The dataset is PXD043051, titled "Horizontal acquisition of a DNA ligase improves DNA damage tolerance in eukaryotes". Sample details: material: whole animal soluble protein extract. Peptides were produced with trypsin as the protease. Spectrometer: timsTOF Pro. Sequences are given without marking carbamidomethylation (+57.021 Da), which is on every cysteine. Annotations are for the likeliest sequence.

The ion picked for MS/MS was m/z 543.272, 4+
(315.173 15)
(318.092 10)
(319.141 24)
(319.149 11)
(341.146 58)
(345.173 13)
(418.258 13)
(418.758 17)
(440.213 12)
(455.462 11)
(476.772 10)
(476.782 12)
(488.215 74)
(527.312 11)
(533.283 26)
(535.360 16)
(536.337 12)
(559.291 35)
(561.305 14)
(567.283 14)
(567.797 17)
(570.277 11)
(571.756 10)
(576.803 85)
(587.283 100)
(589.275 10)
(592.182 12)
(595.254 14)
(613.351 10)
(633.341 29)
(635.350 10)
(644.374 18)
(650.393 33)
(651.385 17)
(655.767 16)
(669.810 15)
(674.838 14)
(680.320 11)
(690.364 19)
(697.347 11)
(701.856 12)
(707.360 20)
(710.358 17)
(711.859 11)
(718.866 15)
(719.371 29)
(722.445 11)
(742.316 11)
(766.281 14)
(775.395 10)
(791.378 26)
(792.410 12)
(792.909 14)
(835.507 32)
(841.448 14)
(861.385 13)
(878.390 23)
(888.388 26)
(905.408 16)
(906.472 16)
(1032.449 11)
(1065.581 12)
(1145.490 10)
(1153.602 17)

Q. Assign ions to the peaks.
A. 535.36 (y(4)) | 650.39 (y(5)) | 835.51 (y(7)) | 418.26 (y(7)^2) | 533.28 (y(9)^2) | 576.80 (y(10)^2) | 633.34 (y(11)^2) | 690.36 (y(12)^2) | 718.87 (y(13)^2) | 792.41 (y(14)^2) | 906.47 (y(16)^2) | 488.22 (b(4)) | 587.28 (b(5)) | 791.38 (b(7)) | 905.41 (b(8)) | 567.80 (y(10)-H2O^2) | 710.36 (y(13)-NH3^2) | 888.39 (b(8)-NH3) | 559.29 (a(5)) | 318.09 (SDD internal) | 319.14 (FGN internal) | 341.15 (PNE internal) | 440.21 (PNEV internal) | 792.91 (y(14)^2 M+1)

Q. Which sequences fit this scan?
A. FPNEVFGNISDDGKDFIKK
Confidence: good, 90%

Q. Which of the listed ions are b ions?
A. b4, b5, b7 and b8.

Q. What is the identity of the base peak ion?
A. The peak at m/z 587.283 comes from b(5), that is, the first 5 residues (FPNEV), charge 1+.